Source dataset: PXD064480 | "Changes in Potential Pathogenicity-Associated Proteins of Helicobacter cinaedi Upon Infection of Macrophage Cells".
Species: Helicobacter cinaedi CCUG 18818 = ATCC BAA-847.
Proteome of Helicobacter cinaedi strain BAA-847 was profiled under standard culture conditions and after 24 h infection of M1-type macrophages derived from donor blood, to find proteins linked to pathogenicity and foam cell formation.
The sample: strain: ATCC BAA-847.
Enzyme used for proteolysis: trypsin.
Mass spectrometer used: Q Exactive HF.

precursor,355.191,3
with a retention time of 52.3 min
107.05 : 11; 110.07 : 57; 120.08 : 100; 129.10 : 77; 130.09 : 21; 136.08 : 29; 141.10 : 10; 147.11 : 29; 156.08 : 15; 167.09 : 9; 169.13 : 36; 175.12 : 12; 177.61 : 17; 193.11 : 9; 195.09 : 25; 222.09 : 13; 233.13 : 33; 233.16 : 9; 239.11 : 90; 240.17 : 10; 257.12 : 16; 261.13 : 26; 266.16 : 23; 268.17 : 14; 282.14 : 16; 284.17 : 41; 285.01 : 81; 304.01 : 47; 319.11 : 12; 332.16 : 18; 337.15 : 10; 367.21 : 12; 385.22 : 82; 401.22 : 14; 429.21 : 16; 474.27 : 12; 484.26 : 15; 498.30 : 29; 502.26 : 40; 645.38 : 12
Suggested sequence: M[Oxidation]LASFITHK
Estimated probability: 0.99
Also possible: -
Formula: C48H78N12O13S; Bonds covered: 7 of 8; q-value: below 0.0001; From protein: Ferrochelatase (hemH, A0AAI8QG55); Observed mass: 1062.551 Da
Peak labels: imm H 110.07, imm F 120.08, y(1)-H2O 129.10, y(1)-NH3 130.09, y(1) 147.11, y(3)++ 193.11, a(2) 233.13, internal-TH 239.11, b(2) 261.13, y(2)-H2O 266.16, b(3)-CH4SO 268.17, y(2) 284.17, b(3) 332.16, y(3)-H2O 367.21, y(3) 385.22, y(4) 498.30, b(5)-CH4SO 502.26, y(5) 645.38